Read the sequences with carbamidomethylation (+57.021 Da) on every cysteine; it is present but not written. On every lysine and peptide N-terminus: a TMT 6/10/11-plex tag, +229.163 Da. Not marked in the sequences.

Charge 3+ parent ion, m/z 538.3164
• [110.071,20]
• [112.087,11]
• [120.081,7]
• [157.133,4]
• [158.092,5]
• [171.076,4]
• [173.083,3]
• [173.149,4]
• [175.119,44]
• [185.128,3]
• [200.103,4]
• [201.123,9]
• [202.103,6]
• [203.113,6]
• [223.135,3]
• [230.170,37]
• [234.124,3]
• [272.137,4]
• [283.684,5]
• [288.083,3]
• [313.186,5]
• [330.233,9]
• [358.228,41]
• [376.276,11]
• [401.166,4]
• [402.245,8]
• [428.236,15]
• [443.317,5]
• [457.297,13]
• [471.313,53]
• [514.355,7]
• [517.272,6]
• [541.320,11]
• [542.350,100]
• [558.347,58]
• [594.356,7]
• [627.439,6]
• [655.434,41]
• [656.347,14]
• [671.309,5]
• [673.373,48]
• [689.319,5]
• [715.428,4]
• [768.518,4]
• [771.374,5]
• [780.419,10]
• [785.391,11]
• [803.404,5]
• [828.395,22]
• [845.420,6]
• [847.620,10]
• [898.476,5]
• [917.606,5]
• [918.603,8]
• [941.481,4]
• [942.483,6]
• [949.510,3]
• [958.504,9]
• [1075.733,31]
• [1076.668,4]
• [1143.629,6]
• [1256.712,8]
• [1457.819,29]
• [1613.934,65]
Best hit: QLAIIGDDINRR [99%]
Mods: only the fixed ones
Elemental formula: C66[13C]4H122N21[15N]O21
Cleavages seen: 9 of 11
Protein's organism: Homo sapiens
Peak annotations:
• [110.071,20] = unknown
• [112.087,11] = immonium R-NH3
• [120.081,7] = unknown
• [157.133,4] = int(LA-CO)
• [158.092,5] = y1-NH3+
• [171.076,4] = unknown
• [173.083,3] = unknown
• [173.149,4] = unknown
• [175.119,44] = y1+
• [185.128,3] = int(LA)
• [200.103,4] = unknown
• [201.123,9] = unknown
• [202.103,6] = unknown
• [203.113,6] = unknown
• [223.135,3] = y3++
• [230.170,37] = cleaved tag
• [234.124,3] = unknown
• [272.137,4] = unknown
• [283.684,5] = unknown
• [288.083,3] = int(GDD)
• [313.186,5] = unknown
• [330.233,9] = a1+
• [358.228,41] = b1+
• [376.276,11] = unknown
• [401.166,4] = int(IGDD)
• [402.245,8] = unknown
• [428.236,15] = y3-NH3+
• [443.317,5] = a2+
• [457.297,13] = unknown
• [471.313,53] = b2+
• [514.355,7] = a3+
• [517.272,6] = unknown
• [541.320,11] = y4-NH3+
• [542.350,100] = b3+
• [558.347,58] = y4+
• [594.356,7] = unknown
• [627.439,6] = a4+
• [655.434,41] = b4+
• [656.347,14] = y5-NH3+
• [671.309,5] = unknown
• [673.373,48] = y5+
• [689.319,5] = unknown
• [715.428,4] = unknown
• [768.518,4] = b5+
• [771.374,5] = y6-NH3+
• [780.419,10] = unknown
• [785.391,11] = unknown
• [803.404,5] = unknown
• [828.395,22] = y7-NH3+
• [845.420,6] = y7+
• [847.620,10] = unknown
• [898.476,5] = unknown
• [917.606,5] = unknown
• [918.603,8] = unknown
• [941.481,4] = y8-NH3+
• [942.483,6] = unknown
• [949.510,3] = unknown
• [958.504,9] = y8+
• [1075.733,31] = unknown
• [1076.668,4] = unknown
• [1143.629,6] = unknown
• [1256.712,8] = unknown
• [1457.819,29] = unknown
• [1613.934,65] = unknown

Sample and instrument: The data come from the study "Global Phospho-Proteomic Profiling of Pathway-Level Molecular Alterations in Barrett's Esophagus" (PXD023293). The origin of the sample is Homo sapiens. Experimental condition: material: esophageal biopsy; multiplexed: Barrett's esophagus, paired adjacent normal and non-Barrett's control biopsies. Cleaved with trypsin. The instrument in this experiment was Q Exactive HF-X. Note that fragments of known charge are reported as if singly charged.